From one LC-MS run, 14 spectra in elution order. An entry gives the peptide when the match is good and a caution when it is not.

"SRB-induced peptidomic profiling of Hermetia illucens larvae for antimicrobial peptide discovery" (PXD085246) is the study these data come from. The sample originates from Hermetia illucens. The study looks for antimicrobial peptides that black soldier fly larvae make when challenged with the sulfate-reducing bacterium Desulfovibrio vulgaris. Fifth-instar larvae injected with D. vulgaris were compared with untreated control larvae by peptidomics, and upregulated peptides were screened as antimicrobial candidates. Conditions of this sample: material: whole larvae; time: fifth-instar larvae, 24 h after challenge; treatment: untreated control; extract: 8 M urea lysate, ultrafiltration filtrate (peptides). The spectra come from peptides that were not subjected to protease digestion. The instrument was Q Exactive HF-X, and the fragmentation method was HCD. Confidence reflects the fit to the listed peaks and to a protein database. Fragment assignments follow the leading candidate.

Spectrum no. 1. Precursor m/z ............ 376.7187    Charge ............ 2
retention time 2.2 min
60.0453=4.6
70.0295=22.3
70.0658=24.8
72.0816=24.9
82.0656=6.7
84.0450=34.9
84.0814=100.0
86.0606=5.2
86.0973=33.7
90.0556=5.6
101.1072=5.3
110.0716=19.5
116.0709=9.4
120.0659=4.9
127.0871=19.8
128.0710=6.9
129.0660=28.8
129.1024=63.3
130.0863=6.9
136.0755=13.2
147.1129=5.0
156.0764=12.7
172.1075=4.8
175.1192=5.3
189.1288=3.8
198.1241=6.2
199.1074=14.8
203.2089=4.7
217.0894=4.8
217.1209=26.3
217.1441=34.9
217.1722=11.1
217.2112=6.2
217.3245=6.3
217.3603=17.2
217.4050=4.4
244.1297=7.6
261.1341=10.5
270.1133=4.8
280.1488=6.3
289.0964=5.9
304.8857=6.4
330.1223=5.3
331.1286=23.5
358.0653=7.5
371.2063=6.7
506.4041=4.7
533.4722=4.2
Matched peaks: none
Top candidate: unidentified

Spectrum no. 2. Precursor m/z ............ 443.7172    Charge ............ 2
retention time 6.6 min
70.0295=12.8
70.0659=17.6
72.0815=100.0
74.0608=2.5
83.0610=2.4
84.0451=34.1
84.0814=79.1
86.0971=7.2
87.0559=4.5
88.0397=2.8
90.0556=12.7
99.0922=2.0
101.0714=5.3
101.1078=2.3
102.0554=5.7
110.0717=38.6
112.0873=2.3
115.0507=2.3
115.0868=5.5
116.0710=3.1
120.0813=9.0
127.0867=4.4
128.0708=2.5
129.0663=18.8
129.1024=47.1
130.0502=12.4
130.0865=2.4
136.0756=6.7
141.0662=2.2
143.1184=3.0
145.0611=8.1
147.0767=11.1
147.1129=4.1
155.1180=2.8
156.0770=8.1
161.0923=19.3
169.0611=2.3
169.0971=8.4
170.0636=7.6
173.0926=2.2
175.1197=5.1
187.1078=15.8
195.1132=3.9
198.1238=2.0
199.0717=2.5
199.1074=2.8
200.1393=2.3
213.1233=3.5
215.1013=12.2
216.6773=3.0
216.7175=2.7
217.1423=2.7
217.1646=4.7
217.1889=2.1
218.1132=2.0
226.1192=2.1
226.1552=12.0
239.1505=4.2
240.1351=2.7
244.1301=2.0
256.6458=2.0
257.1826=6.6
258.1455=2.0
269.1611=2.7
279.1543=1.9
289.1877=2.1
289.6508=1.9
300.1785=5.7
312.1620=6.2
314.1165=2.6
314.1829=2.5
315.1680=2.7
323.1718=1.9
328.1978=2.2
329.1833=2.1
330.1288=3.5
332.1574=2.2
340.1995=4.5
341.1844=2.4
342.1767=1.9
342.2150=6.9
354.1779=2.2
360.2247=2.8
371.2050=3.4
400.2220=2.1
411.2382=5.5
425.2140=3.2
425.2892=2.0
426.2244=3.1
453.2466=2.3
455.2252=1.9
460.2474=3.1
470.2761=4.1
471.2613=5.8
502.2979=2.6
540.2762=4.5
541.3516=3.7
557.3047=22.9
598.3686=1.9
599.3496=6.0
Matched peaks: 70.0659 = immonium P; 72.0815 = immonium V; 84.0451 = immonium Q-NH3; 84.0814 = immonium K-NH3; 87.0559 = immonium N; 88.0397 = immonium D; 101.0714 = immonium Q; 101.1078 = immonium K; 129.0663 = y1-H2O; 130.0502 = y1-NH3; 147.0767 = y1; 187.1078 = a2; 215.1013 = b2; 218.1132 = y2; 279.1543 = y5 2+; 314.1829 = internal KNA; 330.1288 = b3; 332.1574 = y3; 340.1995 = internal PKN; 455.2252 = internal DPKN; 460.2474 = y4; 540.2762 = y5-NH3; 557.3047 = y5
Top candidate: VDDPKNAQ (confidence 0.85); alternatively something else (confidence 0.15)
Matched intensity: 48%
Backbone bonds with an ion: 6 of 7

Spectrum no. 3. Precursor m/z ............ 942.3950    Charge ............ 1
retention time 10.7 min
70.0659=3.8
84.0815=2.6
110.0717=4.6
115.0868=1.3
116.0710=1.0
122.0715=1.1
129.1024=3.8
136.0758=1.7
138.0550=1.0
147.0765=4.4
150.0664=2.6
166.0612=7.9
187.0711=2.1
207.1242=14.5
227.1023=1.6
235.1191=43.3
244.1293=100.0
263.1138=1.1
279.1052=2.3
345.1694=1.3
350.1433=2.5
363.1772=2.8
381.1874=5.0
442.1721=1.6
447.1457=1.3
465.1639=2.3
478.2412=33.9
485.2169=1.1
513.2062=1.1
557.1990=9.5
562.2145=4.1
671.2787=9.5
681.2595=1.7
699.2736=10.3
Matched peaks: 70.0659 = immonium P; 110.0717 = immonium H; 136.0758 = immonium Y; 147.0765 = y1; 187.0711 = b2; 207.1242 = internal PH-CO; 235.1191 = internal PH; 244.1293 = y2; 350.1433 = internal DPH; 363.1772 = y3-H2O; 381.1874 = y3; 465.1639 = b4; 478.2412 = y4; 513.2062 = internal YDPH; 562.2145 = b5; 671.2787 = a6; 681.2595 = b6-H2O; 699.2736 = b6
Top candidate: GEYDPHPQ (confidence 0.95)
Matched intensity: 86%
Backbone bonds with an ion: 5 of 7

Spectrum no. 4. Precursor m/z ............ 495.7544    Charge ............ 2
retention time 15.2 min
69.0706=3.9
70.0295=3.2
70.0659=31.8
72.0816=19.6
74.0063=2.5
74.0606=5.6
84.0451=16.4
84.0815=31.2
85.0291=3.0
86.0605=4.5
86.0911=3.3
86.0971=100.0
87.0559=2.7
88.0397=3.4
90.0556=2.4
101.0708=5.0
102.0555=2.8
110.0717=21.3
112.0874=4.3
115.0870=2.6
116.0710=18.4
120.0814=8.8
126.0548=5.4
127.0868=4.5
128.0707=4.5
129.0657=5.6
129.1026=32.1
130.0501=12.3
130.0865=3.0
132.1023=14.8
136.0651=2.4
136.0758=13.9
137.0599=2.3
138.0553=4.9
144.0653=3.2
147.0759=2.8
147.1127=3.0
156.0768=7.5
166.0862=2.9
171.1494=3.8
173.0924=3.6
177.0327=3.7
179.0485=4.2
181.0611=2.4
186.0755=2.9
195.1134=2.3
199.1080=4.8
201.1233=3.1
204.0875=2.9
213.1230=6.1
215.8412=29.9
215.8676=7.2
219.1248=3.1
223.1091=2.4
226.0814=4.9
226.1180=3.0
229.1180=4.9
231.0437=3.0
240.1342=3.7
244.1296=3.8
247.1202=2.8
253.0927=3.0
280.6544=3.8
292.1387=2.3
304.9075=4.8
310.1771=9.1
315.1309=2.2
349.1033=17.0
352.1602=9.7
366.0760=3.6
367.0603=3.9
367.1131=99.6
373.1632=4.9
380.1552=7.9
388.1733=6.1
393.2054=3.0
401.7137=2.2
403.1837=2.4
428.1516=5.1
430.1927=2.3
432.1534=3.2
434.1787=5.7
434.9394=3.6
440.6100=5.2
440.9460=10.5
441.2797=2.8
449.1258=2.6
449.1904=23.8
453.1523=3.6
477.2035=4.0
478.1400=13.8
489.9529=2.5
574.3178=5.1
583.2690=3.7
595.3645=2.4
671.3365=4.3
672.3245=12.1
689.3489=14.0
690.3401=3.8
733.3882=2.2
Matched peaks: none
Top candidate: not identified

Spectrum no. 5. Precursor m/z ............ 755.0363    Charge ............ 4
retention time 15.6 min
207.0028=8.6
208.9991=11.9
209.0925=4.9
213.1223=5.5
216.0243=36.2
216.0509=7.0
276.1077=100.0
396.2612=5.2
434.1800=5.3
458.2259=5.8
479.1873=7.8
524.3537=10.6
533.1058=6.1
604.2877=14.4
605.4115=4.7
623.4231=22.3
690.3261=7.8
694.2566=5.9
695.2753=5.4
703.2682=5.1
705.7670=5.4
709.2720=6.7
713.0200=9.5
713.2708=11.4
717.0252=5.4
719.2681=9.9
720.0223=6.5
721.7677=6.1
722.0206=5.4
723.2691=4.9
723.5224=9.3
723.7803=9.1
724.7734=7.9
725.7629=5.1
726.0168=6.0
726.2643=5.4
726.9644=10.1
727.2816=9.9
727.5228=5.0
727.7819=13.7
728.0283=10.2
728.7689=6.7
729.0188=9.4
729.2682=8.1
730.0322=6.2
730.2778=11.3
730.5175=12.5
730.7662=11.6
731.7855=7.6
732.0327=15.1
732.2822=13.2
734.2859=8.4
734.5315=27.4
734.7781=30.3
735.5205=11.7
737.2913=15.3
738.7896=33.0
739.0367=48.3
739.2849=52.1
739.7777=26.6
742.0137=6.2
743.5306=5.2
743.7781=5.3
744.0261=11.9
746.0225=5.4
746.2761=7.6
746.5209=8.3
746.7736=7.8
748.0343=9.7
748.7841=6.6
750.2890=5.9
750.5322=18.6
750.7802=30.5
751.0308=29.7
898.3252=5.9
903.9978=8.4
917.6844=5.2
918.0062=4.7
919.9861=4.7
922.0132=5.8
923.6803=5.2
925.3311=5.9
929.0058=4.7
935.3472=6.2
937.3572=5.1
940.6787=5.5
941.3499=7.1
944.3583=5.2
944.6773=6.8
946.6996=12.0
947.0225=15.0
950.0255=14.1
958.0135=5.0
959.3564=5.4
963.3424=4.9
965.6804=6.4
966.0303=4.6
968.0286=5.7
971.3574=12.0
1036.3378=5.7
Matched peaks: none
Top candidate: unassigned

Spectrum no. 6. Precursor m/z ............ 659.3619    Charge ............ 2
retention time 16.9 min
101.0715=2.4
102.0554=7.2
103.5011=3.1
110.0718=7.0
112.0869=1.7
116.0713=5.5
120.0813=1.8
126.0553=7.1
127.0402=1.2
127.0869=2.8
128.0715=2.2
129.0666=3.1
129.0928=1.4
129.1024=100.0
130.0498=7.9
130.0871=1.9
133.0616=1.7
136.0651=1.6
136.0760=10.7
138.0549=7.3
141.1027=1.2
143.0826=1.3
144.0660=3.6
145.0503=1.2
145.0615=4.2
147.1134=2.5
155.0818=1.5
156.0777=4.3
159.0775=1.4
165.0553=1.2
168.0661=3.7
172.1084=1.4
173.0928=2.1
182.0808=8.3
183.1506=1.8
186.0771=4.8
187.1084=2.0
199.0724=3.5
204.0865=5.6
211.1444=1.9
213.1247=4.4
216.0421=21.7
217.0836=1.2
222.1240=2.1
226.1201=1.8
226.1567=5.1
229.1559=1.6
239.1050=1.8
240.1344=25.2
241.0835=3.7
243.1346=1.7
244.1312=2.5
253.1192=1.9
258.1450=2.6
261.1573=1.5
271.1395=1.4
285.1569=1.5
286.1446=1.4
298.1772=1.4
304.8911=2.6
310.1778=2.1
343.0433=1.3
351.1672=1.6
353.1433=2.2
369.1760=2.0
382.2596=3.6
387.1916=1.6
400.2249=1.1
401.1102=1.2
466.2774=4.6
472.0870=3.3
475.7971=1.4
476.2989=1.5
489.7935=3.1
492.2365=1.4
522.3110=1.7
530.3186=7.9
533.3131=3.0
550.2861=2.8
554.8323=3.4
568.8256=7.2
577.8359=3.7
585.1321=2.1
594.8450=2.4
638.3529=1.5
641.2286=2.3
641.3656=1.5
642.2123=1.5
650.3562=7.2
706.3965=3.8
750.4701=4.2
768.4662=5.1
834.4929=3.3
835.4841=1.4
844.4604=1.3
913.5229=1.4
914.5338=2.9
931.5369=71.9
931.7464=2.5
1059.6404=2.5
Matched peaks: 102.0554 = a1; 112.0869 = immonium R-NH3; 130.0498 = b1; 136.0760 = immonium Y; 182.0808 = y1; 241.0835 = b2-H2O; 253.1192 = y2; 298.1772 = internal PLS; 369.1760 = b3-H2O; 382.2596 = internal PKR; 387.1916 = b3; 466.2774 = y8 2+; 489.7935 = b8 2+; 530.3186 = y9 2+; 533.3131 = b9 2+; 550.2861 = y5; 568.8256 = b10 2+; 594.8450 = y10 2+; 650.3562 = p-H2O 2+; 706.3965 = y6; 834.4929 = y7; 913.5229 = y8-H2O; 914.5338 = y8-NH3; 931.5369 = y8; 1059.6404 = y9
Top candidate: (+42.01)-SEKPKRPLSAY (confidence 0.99)
Matched intensity: 35%
Backbone bonds with an ion: 9 of 10

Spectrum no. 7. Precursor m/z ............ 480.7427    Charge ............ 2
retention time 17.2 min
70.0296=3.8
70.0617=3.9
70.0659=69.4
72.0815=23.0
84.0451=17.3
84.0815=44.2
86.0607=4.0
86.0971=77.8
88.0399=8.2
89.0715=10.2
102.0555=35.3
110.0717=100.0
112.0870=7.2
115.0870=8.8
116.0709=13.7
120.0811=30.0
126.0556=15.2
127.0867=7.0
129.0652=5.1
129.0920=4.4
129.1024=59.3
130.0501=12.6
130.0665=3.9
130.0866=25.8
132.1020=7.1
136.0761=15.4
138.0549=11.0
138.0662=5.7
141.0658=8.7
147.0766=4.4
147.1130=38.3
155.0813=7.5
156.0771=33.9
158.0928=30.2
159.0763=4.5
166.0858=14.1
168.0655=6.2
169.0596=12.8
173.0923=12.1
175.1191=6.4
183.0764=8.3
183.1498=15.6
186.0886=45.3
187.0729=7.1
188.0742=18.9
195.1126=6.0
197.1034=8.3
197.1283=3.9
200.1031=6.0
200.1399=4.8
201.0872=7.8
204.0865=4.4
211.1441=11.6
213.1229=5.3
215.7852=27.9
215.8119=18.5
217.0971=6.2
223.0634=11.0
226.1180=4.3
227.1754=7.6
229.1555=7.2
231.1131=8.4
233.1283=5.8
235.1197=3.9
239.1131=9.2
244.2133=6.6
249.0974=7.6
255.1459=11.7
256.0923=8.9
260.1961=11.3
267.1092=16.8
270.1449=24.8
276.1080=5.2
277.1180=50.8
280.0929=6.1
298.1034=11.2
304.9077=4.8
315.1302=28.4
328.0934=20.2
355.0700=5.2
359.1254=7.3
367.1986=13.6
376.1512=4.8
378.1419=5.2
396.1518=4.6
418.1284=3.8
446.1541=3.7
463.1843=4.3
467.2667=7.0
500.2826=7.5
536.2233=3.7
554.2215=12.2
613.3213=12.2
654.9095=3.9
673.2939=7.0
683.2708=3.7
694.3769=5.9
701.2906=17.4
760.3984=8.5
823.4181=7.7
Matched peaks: 84.0451 = immonium E-H2O; 84.0815 = immonium K-NH3; 86.0971 = immonium L/I; 102.0555 = immonium E; 110.0717 = immonium H; 120.0811 = immonium F; 129.1024 = y1-H2O; 130.0866 = y1-NH3; 147.1130 = y1; 239.1131 = a2; 249.0974 = b2-H2O; 260.1961 = y2; 267.1092 = b2; 378.1419 = b3-H2O; 396.1518 = b3; 554.2215 = b5; 673.2939 = a6; 694.3769 = y6; 701.2906 = b6; 823.4181 = y7
Top candidate: HEETGFLK (confidence 0.95)
Matched intensity: 37%
Backbone bonds with an ion: 6 of 7

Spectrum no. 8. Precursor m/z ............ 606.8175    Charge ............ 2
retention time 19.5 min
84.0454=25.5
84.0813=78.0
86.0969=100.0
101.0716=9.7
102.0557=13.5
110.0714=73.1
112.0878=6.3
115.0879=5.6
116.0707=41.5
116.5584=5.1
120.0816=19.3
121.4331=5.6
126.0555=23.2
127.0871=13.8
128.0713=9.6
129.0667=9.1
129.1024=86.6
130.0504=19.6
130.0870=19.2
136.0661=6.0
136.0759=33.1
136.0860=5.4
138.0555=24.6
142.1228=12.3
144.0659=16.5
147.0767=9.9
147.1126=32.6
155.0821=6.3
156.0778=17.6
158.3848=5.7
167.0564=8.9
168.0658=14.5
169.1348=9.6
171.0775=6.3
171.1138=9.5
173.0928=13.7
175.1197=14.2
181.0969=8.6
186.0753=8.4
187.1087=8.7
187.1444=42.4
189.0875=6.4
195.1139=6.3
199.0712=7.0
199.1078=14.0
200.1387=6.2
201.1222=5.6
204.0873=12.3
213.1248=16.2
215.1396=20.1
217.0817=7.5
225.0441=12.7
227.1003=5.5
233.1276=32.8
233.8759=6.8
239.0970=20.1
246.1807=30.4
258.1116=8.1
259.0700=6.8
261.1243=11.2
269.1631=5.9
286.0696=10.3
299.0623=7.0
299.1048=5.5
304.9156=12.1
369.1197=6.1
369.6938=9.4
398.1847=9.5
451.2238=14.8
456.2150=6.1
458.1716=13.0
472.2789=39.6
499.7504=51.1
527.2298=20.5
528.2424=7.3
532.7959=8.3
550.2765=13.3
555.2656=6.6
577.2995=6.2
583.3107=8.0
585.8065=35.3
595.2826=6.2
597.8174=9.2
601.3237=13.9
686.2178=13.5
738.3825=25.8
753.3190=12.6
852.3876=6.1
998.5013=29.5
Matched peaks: 84.0454 = immonium E-H2O; 84.0813 = immonium K-NH3; 86.0969 = immonium L/I; 102.0557 = immonium E; 110.0714 = immonium H; 129.1024 = y1-H2O; 130.0870 = y1-NH3; 136.0759 = immonium Y; 147.1126 = y1; 187.1444 = a2; 215.1396 = b2; 246.1807 = y2; 369.6938 = y6 2+; 398.1847 = internal PYH; 451.2238 = y7 2+; 472.2789 = y4; 499.7504 = y8 2+; 527.2298 = internal PYHE; 550.2765 = y9 2+; 583.3107 = y5-H2O; 597.8174 = p-H2O 2+; 601.3237 = y5; 738.3825 = y6; 753.3190 = internal PYHEPE; 998.5013 = y8
Top candidate: ITPYHEPEVK (confidence 0.99)
Matched intensity: 53%
Backbone bonds with an ion: 8 of 9

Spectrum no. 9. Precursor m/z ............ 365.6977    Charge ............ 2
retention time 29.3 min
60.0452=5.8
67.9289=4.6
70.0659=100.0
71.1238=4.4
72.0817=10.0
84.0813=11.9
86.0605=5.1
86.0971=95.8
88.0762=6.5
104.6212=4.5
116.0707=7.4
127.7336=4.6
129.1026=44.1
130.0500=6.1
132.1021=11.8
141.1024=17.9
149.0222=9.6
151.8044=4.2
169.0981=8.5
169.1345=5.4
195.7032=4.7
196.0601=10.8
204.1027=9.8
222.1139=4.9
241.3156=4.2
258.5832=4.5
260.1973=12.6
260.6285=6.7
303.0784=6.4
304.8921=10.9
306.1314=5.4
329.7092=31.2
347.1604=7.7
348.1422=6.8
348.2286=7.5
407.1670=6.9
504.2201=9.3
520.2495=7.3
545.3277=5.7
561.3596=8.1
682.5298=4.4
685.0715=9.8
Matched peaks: none
Top candidate: not identified

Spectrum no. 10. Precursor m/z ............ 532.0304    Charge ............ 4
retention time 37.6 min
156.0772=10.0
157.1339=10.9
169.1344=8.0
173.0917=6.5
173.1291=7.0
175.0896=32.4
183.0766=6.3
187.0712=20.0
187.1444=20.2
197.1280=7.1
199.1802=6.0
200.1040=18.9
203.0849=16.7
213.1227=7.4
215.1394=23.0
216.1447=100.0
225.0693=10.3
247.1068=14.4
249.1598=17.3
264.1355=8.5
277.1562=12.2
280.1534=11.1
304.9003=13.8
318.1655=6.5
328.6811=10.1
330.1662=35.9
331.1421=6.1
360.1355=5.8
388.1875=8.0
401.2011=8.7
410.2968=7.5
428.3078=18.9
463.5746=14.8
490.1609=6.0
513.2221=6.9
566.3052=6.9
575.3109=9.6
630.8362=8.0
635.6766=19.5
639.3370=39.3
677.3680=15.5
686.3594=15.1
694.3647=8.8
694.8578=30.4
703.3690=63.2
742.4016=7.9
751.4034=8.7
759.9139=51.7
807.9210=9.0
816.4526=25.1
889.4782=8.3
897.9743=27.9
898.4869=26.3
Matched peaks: 175.0896 = a2; 203.0849 = b2; 277.1562 = y2-NH3; 331.1421 = b3; 566.3052 = y9-H2O 2+; 575.3109 = y9 2+; 630.8362 = y10-NH3 2+; 639.3370 = y10 2+; 694.3647 = y11-H2O 2+; 694.8578 = y11-NH3 2+; 703.3690 = y11 2+; 751.4034 = y12-NH3 2+; 759.9139 = y12 2+; 816.4526 = y13 2+; 889.4782 = y14-NH3 2+; 897.9743 = y14 2+
Top candidate: MAQYLLQQSVRENRNKF (confidence 0.90)
Matched intensity: 39%
Backbone bonds with an ion: 7 of 16

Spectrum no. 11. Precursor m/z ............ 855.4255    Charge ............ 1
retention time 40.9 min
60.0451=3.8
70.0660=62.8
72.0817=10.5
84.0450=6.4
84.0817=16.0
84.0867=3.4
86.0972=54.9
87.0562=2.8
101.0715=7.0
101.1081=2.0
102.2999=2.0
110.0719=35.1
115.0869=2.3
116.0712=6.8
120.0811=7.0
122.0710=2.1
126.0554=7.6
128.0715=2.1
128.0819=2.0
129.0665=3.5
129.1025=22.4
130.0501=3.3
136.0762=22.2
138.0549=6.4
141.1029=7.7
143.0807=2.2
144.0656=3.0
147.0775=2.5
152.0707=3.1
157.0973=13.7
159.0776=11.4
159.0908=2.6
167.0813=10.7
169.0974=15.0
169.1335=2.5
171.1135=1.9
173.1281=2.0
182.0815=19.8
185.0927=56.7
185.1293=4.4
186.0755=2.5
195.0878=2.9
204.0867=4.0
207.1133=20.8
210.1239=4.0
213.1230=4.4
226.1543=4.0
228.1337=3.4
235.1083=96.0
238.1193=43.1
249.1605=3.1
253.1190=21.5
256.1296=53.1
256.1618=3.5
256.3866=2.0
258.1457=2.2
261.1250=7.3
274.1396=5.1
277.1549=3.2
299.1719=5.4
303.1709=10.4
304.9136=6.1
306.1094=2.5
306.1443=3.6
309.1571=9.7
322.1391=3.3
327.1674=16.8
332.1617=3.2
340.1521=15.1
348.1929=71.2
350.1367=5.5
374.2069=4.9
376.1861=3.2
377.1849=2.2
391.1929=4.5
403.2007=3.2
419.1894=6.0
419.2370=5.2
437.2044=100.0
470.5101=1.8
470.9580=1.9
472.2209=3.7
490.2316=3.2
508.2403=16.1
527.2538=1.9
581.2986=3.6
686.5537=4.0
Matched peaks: 60.0451 = immonium S; 70.0660 = immonium P; 86.0972 = immonium L/I; 136.0762 = immonium Y; 141.1029 = internal AP-CO; 157.0973 = internal PS-CO; 159.0776 = internal SA; 167.0813 = internal PS-H2O; 169.0974 = internal AP; 182.0815 = y1; 185.0927 = internal PS; 185.1293 = internal IA; 207.1133 = a2; 235.1083 = b2; 238.1193 = internal APS-H2O; 249.1605 = internal YI-CO; 253.1190 = y2; 256.1296 = internal APS; 277.1549 = internal YI; 322.1391 = y3-H2O; 327.1674 = internal APSA; 340.1521 = y3; 348.1929 = b3; 419.1894 = y4-H2O; 437.2044 = y4; 490.2316 = y5-H2O; 508.2403 = y5
Top candidate: AYIAPSAY (confidence 0.90)
Matched intensity: 71%
Backbone bonds with an ion: 6 of 7

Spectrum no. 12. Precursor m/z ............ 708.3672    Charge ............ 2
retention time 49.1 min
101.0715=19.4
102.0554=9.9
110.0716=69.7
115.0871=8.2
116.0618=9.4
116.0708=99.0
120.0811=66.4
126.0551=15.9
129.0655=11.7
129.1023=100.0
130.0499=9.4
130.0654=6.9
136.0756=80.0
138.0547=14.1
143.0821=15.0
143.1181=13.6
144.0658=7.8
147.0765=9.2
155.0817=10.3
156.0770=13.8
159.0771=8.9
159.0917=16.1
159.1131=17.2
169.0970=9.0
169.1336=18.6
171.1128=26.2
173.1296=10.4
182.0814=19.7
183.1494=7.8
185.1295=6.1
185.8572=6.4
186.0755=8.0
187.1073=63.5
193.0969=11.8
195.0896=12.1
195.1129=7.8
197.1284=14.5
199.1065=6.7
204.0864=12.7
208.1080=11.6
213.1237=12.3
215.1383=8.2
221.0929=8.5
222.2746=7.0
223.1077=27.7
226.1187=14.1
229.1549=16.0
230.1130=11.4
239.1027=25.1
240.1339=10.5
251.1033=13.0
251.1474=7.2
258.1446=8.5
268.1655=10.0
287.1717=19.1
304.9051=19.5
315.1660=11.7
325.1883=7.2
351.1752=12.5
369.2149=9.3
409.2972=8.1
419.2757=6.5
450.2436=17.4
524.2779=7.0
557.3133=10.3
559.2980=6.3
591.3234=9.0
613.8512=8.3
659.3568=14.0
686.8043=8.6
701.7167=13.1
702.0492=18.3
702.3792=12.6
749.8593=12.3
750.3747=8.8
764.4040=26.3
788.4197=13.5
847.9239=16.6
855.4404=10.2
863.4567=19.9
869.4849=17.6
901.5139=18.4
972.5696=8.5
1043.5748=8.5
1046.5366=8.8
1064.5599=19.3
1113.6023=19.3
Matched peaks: 110.0716 = immonium H; 136.0756 = immonium Y; 182.0814 = y1; 195.0896 = b2; 221.0929 = y2-H2O; 239.1027 = y2; 240.1339 = internal VGT-H2O; 258.1446 = internal VGT; 315.1660 = internal VGTG; 351.1752 = b4; 450.2436 = b5; 764.4040 = b9; 863.4567 = b10; 1046.5366 = b13-H2O; 1064.5599 = b13
Top candidate: GHGVVGTGVVGSGLGY (confidence 0.95)
Matched intensity: 23%
Backbone bonds with an ion: 8 of 15

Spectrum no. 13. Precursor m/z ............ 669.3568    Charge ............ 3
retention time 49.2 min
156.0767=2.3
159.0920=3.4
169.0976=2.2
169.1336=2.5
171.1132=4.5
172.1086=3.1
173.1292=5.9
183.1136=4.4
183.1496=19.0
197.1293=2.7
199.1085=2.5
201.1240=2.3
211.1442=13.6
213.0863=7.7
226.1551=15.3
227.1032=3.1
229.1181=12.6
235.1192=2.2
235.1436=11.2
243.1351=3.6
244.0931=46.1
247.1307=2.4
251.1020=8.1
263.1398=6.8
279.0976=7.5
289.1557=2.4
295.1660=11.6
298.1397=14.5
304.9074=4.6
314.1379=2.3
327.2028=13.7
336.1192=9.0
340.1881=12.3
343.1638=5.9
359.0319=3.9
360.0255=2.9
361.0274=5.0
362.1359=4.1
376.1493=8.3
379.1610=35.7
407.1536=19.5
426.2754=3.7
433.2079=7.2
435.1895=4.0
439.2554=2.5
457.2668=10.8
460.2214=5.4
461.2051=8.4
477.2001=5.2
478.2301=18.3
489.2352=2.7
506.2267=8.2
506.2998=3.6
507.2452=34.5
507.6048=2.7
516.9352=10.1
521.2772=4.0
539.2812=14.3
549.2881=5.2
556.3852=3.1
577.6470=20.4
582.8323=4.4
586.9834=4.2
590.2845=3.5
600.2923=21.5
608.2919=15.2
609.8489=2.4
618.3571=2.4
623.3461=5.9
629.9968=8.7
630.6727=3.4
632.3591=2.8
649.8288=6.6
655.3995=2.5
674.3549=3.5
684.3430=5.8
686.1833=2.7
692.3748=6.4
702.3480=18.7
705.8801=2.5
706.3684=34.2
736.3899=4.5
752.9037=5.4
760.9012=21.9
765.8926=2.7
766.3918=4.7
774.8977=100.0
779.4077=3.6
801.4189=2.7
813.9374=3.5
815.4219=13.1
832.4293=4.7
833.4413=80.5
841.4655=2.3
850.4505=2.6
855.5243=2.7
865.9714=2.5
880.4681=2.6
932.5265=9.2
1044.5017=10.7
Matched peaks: none
Top candidate: no confident match

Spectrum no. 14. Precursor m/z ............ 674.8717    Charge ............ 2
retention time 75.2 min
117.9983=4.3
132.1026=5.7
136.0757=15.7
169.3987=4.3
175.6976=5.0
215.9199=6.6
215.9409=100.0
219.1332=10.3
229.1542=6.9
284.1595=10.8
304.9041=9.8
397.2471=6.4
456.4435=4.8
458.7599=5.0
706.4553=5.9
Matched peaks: 132.1026 = y1; 136.0757 = immonium Y; 219.1332 = y2; 284.1595 = b3; 397.2471 = b4; 706.4553 = b7
Top candidate: SPVLPLVSSYSSL (confidence 0.90)
Matched intensity: 27%
Backbone bonds with an ion: 5 of 12